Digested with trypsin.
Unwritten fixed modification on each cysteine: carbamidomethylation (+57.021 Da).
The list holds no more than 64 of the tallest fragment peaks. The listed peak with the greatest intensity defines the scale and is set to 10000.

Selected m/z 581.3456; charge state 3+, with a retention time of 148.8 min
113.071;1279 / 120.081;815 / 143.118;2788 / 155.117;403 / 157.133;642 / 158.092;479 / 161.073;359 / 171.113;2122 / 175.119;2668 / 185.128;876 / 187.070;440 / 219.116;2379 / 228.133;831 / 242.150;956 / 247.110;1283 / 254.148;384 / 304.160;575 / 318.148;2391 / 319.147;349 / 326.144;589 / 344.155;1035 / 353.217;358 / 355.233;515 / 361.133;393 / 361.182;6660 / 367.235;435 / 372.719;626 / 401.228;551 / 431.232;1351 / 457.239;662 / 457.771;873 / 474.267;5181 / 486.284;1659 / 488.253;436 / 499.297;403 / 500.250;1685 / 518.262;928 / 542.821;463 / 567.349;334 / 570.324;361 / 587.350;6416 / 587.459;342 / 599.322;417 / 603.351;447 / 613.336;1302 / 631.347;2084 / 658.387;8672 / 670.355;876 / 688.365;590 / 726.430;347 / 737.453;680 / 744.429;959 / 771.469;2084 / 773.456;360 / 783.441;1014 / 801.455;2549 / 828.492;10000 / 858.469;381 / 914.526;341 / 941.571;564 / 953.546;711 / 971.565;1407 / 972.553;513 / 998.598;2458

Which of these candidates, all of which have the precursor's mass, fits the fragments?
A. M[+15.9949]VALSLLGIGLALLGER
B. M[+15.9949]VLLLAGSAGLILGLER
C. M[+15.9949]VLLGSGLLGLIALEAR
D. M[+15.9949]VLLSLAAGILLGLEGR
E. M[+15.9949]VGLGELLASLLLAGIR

Select A (M[+15.9949]VALSLLGIGLALLGER). Matches (b and y ions) = 18 for A, 7 for B, 2 for C, 6 for D and 2 for E.

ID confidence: confident
Explained peaks:
143.118 int VA-CO
157.133 int AL-CO
158.092 y(1)-NH3
171.113 int VA
175.119 y(1)
185.128 int AL
187.070 int GE
219.116 a(2)
228.133 int GIG
242.150 int GLA
247.110 b(2)
254.148 b(3)-CH4SO
304.160 y(2)
318.148 b(3)
344.155 y(3)-NH3
355.233 int IGLA
361.182 y(3)
367.235 b(4)-CH4SO
431.232 b(4)
457.239 y(4)-NH3
474.267 y(4)
500.250 b(5)-H2O
518.262 b(5)
567.349 b(6)-CH4SO
570.324 y(5)-NH3
587.350 y(5)
603.351 a(6)
613.336 b(6)-H2O
631.347 b(6)
658.387 y(6)
737.453 b(8)-CH4SO
744.429 b(7)
771.469 y(7)
773.456 a(8)
783.441 b(8)-H2O
801.455 b(8)
828.492 y(8)
941.571 y(9)
953.546 b(10)-H2O
971.565 b(10)
998.598 y(10)